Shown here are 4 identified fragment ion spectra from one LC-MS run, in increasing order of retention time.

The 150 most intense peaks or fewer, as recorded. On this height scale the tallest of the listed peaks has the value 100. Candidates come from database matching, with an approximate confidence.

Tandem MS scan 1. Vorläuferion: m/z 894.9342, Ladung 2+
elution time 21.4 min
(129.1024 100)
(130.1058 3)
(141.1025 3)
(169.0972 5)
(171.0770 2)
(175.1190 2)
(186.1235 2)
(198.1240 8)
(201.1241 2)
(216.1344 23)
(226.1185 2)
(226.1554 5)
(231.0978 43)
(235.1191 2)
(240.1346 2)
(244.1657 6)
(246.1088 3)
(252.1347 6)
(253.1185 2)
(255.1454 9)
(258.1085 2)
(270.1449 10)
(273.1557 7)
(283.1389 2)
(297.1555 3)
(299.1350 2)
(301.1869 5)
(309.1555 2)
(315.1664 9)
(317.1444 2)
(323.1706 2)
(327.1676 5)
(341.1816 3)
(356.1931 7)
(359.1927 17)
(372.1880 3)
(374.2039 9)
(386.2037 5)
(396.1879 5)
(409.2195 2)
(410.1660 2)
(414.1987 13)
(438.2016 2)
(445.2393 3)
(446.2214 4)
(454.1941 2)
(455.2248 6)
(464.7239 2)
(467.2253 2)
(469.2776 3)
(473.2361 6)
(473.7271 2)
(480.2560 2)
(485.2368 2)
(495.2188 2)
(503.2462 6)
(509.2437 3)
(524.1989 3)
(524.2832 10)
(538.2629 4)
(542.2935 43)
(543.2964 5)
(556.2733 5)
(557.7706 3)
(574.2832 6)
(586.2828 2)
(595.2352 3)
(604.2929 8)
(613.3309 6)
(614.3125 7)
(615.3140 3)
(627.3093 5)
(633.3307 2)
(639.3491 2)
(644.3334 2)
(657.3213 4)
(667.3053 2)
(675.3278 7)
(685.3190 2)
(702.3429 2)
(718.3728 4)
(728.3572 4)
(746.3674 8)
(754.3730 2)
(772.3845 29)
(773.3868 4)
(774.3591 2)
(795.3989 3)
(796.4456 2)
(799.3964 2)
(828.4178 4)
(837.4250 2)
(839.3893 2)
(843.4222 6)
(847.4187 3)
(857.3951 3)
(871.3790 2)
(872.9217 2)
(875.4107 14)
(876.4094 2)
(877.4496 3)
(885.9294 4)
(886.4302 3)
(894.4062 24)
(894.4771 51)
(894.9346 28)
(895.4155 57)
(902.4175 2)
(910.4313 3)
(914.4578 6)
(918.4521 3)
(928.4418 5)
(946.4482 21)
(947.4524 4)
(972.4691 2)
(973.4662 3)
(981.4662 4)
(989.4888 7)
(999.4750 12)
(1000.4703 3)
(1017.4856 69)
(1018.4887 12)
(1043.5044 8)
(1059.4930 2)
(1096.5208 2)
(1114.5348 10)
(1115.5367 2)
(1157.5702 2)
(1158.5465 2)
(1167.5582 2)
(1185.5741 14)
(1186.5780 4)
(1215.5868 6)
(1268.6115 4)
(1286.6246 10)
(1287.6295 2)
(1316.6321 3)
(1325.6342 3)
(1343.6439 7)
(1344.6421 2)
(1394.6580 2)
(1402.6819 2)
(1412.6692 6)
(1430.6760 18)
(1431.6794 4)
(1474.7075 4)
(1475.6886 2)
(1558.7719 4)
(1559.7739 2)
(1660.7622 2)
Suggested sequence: KGEGTTTAEAAPATGSKPD
ID confidence: 99%
Order not fixed by the main ion series: none
Labelled peaks: b2-NH3 169.0972; b2 186.1235; int SK-H2O 198.1240; int SK 216.1344; int KP 226.1554; y2 231.0978; int AAP 240.1346; int TGS 246.1088; int PAT-H2O 252.1347; int GSK-H2O 255.1454; int PAT 270.1449; int GSK 273.1557; b3-H2O 297.1555; b3 315.1664; int ATGS 317.1444; int PATG 327.1676; y3-H2O 341.1816; y3 359.1927; b4 372.1880; int TGSK 374.2039; int PATGS 414.1987; a5 445.2393; y4 446.2214; b5-H2O 455.2248; b10-H2O^2 464.7239; b5 473.2361; b10^2 473.7271; y5-H2O 485.2368; y5 503.2462; b11^2 509.2437; int PATGSK 542.2935; int PATGSK+i 543.2964; b6-H2O 556.2733; b12^2 557.7706; b6 574.2832; y6-H2O 586.2828; y6 604.2929; b7-H2O 657.3213; b7 675.3278; a8 718.3728; b8-H2O 728.3572; b8 746.3674; y8-H2O 754.3730; y8 772.3845; y8+i 773.3868; b18^2 828.4178; y9 843.4222; a9 847.4187; b9-H2O 857.3951; b9 875.4107; b9+i 876.4094; p-H2O^2 885.9294; p-H2O^2+i 886.4302; p^2 894.9346; y10 914.4578; a10 918.4521; b10-H2O 928.4418; b10 946.4482; b10+i 947.4524; a11 989.4888; b11-H2O 999.4750; b11-H2O+i 1000.4703; b11 1017.4856; b11+i 1018.4887; y11 1043.5044; b12-H2O 1096.5208; b12 1114.5348; b12+i 1115.5367; b13-H2O 1167.5582; b13 1185.5741; b13+i 1186.5780; y13 1215.5868; b14-H2O 1268.6115; b14 1286.6246; b14+i 1287.6295; y14 1316.6321; b15-H2O 1325.6342; b15 1343.6439; b15+i 1344.6421; a16 1402.6819; b16-H2O 1412.6692; b16 1430.6760; b16+i 1431.6794; y16 1474.7075; b17 1558.7719; b17+i 1559.7739; y18 1660.7622

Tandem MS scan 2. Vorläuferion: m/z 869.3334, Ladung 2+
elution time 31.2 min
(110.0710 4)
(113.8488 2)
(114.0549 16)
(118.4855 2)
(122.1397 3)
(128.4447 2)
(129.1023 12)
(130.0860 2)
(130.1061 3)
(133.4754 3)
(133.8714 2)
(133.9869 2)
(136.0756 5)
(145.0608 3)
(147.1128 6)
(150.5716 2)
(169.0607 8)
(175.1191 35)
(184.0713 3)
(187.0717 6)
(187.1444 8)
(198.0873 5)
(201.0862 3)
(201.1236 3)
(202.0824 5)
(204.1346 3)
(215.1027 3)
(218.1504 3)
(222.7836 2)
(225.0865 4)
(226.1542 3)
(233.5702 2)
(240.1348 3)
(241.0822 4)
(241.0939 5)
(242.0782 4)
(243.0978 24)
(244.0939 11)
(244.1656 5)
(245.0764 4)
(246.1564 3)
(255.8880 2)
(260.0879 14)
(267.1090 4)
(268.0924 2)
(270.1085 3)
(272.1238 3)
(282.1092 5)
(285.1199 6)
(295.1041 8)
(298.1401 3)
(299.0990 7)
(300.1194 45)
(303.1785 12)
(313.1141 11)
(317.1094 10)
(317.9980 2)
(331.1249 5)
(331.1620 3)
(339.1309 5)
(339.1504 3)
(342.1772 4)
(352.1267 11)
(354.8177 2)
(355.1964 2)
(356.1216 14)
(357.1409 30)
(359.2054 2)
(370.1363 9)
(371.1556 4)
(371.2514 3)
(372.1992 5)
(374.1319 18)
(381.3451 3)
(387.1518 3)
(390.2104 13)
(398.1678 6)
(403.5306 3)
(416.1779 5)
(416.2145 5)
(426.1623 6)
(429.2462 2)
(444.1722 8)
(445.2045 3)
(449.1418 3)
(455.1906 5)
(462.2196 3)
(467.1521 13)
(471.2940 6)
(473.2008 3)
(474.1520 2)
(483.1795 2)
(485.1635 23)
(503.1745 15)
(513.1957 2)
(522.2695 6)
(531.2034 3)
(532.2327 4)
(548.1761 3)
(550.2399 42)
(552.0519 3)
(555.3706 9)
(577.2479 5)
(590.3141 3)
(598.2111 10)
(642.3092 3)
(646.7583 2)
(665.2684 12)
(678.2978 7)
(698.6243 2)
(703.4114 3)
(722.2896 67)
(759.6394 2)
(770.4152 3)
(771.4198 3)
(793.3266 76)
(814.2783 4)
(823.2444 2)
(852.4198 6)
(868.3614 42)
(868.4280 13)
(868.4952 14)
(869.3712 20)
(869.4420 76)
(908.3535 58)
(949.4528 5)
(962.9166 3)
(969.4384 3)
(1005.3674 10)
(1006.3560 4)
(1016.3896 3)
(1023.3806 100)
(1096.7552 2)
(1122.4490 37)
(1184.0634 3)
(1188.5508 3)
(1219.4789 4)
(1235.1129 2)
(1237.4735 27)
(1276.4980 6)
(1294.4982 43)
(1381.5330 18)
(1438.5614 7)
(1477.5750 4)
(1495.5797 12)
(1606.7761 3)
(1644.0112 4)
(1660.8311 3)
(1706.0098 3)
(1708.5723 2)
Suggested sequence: (ac)-AEGGSGDVDDAGDC(cam)SGAR
ID confidence: 99%
Order not fixed by the main ion series: none
Labelled peaks: b1 114.0549; int GS 145.0608; int EG-H2O 169.0607; y1 175.1191; int GGS-H2O 184.0713; int EG 187.0717; int GGS 202.0824; a2 215.1027; b2-H2O 225.0865; int SGD-H2O 242.0782; b2 243.0978; int EGG 244.0939; y2 246.1564; int SGD 260.0879; a3 272.1238; b3-H2O 282.1092; b3 300.1194; y3 303.1785; int GSGD 317.1094; int EGGS 331.1249; b4-H2O 339.1309; b4 357.1409; y4-H2O 372.1992; int GDVD 387.1518; y4 390.2104; a5 416.1779; b5-H2O 426.1623; b5 444.1722; b6-H2O 483.1795; y5-H2O 532.2327; y5 550.2399; b7-H2O 598.2111; y6 665.2684; y7 722.2896; y8 793.3266; y9 908.3535; y10-H2O 1005.3674; y10-NH3 1006.3560; b11 1016.3896; y10 1023.3806; y11 1122.4490; y12 1237.4735; y13-H2O 1276.4980; y13 1294.4982; y14 1381.5330; y15 1438.5614; y16-H2O 1477.5750; y16 1495.5797

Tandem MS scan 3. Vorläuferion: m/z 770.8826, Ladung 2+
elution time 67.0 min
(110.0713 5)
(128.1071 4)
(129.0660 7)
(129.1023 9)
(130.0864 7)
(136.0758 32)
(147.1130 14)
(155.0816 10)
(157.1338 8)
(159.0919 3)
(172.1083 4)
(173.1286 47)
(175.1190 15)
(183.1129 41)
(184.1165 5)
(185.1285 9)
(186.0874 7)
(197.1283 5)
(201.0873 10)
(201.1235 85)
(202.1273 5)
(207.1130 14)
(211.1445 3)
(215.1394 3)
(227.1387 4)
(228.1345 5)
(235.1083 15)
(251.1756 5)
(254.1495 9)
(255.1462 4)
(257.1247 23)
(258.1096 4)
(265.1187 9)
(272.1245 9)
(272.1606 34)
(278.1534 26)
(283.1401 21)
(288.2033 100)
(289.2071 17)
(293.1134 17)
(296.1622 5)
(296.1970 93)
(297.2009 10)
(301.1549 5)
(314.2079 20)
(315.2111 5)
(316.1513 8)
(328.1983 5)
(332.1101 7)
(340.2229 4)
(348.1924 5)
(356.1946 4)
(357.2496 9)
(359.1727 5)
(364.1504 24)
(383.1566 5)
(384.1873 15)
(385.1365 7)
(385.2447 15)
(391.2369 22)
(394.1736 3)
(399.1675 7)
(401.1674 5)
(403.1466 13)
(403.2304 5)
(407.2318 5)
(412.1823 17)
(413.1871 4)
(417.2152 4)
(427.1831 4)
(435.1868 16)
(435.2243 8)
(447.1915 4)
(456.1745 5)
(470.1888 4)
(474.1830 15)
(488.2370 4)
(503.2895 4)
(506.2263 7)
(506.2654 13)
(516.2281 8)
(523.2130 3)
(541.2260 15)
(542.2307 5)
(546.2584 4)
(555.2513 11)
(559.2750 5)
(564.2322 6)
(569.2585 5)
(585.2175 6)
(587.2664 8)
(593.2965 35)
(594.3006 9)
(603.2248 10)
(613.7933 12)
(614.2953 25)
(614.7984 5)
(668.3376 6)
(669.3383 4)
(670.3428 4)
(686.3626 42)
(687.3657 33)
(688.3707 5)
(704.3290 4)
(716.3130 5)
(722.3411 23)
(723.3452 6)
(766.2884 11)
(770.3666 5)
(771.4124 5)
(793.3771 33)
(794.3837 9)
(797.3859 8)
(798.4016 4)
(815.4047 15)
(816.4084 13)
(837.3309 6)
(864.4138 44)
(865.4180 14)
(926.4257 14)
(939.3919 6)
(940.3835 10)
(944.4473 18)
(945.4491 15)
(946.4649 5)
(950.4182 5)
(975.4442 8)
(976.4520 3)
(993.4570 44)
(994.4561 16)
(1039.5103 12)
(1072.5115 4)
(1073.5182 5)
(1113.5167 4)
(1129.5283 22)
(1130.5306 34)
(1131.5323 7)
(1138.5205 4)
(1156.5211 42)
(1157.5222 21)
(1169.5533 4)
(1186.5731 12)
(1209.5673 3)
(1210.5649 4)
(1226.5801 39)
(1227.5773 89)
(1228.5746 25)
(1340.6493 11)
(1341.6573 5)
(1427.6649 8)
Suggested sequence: ISLAYEAAESDIMK
ID confidence: 99%
Order not fixed by the main ion series: none
Labelled peaks: y1-H2O 129.1023; y1-NH3 130.0864; imm(Y) 136.0758; y1 147.1130; int LA-CO 157.1338; a2 173.1286; b2-H2O 183.1129; b2-H2O+i 184.1165; int LA 185.1285; int EA 201.0873; b2 201.1235; b2+i 202.1273; int AY-CO 207.1130; int AY 235.1083; int SLA-H2O 254.1495; int YE-CO 265.1187; int EAA 272.1245; int SLA 272.1606; y2 278.1534; int YE 293.1134; b3-H2O 296.1970; b3-H2O+i 297.2009; b3 314.2079; b3+i 315.2111; int SDI 316.1513; int ESD 332.1101; int LAY 348.1924; a4 357.2496; int AYE 364.1504; b4 385.2447; y3 391.2369; int EAAE 401.1674; int AESD 403.1466; int AYEA 435.1868; int SLAY 435.2243; int SDIM 447.1915; y4 506.2654; y5 593.2965; y5+i 594.3006; y6-H2O 704.3290; y6 722.3411; y6+i 723.3452; y7 793.3771; y7+i 794.3837; y8 864.4138; y8+i 865.4180; y9-H2O 975.4442; y9-H2O+i 976.4520; y9 993.4570; y9+i 994.4561; y10-H2O 1138.5205; y10 1156.5211; y10+i 1157.5222; y12 1340.6493; y12+i 1341.6573; y13 1427.6649

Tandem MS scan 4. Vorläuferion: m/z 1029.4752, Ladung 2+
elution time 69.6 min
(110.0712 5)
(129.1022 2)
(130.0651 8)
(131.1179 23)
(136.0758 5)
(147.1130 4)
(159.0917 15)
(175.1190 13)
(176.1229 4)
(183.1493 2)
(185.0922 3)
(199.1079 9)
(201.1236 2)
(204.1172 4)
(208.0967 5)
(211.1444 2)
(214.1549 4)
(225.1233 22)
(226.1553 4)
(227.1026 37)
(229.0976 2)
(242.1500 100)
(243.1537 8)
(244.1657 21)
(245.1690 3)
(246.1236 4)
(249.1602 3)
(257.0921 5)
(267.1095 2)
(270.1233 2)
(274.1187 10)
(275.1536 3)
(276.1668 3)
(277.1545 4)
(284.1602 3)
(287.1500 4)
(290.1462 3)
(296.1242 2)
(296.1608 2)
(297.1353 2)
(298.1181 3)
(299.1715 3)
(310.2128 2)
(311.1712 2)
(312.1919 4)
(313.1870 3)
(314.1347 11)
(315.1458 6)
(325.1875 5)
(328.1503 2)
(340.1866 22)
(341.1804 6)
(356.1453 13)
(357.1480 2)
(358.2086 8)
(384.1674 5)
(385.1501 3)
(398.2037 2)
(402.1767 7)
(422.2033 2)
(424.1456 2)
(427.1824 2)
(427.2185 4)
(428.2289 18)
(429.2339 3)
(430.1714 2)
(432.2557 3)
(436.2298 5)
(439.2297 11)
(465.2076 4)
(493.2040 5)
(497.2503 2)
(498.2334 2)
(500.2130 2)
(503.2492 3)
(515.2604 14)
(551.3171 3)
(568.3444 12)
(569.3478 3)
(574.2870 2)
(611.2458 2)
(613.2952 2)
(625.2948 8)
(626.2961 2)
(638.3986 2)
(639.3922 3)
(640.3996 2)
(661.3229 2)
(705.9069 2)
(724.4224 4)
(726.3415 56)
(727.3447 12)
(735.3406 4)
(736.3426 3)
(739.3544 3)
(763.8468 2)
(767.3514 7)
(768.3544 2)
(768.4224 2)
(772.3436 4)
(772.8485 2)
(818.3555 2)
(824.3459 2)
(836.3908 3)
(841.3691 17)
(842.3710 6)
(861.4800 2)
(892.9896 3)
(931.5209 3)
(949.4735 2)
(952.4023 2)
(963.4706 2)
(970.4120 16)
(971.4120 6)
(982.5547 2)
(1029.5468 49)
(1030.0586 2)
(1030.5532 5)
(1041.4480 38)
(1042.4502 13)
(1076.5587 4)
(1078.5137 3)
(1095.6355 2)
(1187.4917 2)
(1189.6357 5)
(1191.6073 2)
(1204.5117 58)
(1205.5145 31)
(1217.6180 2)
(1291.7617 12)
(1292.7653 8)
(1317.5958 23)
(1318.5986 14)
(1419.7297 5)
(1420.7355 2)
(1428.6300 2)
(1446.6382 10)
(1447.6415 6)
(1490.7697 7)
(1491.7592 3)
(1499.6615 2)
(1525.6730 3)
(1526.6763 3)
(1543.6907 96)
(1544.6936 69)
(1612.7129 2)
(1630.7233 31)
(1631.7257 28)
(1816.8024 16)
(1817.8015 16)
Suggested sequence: IQWSPEIYAEDTGEYTR
ID confidence: 99%
Order not fixed by the main ion series: I1-Q2, G13-E14
Labelled peaks: imm(Y) 136.0758; imm(W) 159.0917; y1 175.1190; y1+i 176.1229; int SP 185.0922; int PE-CO 199.1079; a2 214.1549; b2-NH3 225.1233; int PE 227.1026; b2 242.1500; b2+i 243.1537; int WS-CO 246.1236; int IY-CO 249.1602; int WS 274.1187; y2 276.1668; int IY 277.1545; int QW-CO 287.1500; int SPE-H2O 296.1242; int SPE 314.1347; int QW 315.1458; int PEI 340.1866; int QWS-H2O 384.1674; int QWS 402.1767; y3-NH3 422.2033; int SPEI 427.2185; b3 428.2289; b3+i 429.2339; y3 439.2297; b4-H2O 497.2503; b4-NH3 498.2334; int WSPE 500.2130; int PEIY 503.2492; b4 515.2604; int PEIYA 574.2870; y5 625.2948; y5+i 626.2961; y6 726.3415; y6+i 727.3447; y13^2 772.3436; y13^2+i 772.8485; y7-NH3 824.3459; y7 841.3691; y7+i 842.3710; y8-H2O 952.4023; y8 970.4120; y8+i 971.4120; y9 1041.4480; y9+i 1042.4502; y10-NH3 1187.4917; y10 1204.5117; y10+i 1205.5145; y11 1317.5958; y11+i 1318.5986; y12-H2O 1428.6300; y12 1446.6382; y12+i 1447.6415; y13-H2O 1525.6730; y13-H2O+i 1526.6763; y13 1543.6907; y13+i 1544.6936; y14-H2O 1612.7129; y14 1630.7233; y14+i 1631.7257; y15 1816.8024; y15+i 1817.8015

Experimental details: The sample was obtained from Homo sapiens. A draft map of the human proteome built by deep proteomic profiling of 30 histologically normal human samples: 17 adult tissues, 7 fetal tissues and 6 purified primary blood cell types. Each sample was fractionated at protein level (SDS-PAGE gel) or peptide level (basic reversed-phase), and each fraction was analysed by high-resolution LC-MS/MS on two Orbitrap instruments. Sample conditions: clinical group: histologically normal; time: adult; material: frontal cortex; extract: basic reversed-phase peptide fractionation; method: basic reversed-phase fractionation, LTQ Orbitrap Elite; fraction: 08. Frag. method: HCD.